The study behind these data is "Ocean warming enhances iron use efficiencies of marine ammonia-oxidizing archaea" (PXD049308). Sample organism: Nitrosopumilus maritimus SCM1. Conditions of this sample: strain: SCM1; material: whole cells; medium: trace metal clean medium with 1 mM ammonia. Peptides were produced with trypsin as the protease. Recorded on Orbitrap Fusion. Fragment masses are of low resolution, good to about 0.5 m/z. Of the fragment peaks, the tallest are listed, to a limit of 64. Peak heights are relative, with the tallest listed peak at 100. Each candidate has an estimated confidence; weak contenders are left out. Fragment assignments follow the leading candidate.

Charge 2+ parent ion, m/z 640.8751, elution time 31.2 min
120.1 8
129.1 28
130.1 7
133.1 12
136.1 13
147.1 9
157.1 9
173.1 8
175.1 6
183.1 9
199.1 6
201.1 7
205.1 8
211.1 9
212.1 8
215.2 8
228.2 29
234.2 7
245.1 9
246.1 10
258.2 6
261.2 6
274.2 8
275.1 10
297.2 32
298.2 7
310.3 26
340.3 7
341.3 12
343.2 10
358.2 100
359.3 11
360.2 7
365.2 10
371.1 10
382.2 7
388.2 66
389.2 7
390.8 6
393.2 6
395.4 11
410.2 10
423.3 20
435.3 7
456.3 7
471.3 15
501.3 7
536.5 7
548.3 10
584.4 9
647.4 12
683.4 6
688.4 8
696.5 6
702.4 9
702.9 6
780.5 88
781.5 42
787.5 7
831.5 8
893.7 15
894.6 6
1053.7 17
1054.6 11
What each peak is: y1-H2O 129.1, y1 147.1, b2-NH3 211.1, b2 228.2, y2 261.2, y3-H2O 340.3, y3-NH3 341.3, y3 358.2, y3 isotope 359.3, b3-NH3 371.1, b3 388.2, b3 isotope 389.2, y7++ 390.8, y4 471.3, b4 501.3, y5 584.4, y6 683.4, y7 780.5, y7 isotope 781.5, y8 893.7, y8 isotope 894.6, y9 1053.7, y9 isotope 1054.6
Plausible peptides:
* LNC(cam)LPVLIPNK | 99%
Modifications: carbamidomethylation on C3 | Chemical formula: C58H101N15O15S | Calculated monoisotopic mass: 1279.7322 Da | Mass error: +2.7 ppm | Taxon: Nitrosopumilus maritimus | Measured neutral mass: 1279.736 Da